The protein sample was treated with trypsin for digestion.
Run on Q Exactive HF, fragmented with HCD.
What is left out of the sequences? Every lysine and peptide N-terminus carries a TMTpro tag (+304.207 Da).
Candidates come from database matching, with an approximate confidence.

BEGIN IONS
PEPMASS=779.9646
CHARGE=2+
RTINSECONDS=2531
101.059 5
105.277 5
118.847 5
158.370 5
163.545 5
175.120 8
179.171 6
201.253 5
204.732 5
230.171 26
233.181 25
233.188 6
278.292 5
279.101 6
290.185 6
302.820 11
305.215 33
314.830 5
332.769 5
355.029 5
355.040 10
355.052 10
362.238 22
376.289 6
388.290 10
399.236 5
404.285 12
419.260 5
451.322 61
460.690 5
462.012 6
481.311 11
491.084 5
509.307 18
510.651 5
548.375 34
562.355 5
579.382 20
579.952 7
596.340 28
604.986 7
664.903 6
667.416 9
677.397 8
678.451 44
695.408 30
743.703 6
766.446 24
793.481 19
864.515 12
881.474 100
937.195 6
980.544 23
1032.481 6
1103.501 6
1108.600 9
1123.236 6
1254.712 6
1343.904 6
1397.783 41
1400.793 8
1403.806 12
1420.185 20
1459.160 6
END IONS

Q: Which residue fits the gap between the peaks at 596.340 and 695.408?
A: The spacing comes out at 99.068. That corresponds to valine (V), residue mass 99.068.

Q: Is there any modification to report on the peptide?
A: No, none.

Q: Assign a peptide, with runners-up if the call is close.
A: GFSVADVQK - 99%

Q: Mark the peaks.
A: 305.22 = whole tag, 362.24 = b1, 451.32 = y1, 481.31 = a2, 509.31 = b2, 562.36 = y2-17, 579.38 = y2, 596.34 = b3, 667.42 = a4, 677.40 = b4-18, 678.45 = y3, 695.41 = b4, 766.45 = b5, 793.48 = y4, 864.52 = y5, 881.47 = b6, 980.54 = b7, 1108.60 = b8

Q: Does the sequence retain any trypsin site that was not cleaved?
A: Zero.

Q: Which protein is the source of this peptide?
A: Slit homolog 3 protein (Slit3, Q9WVB4), residues 250 to 258.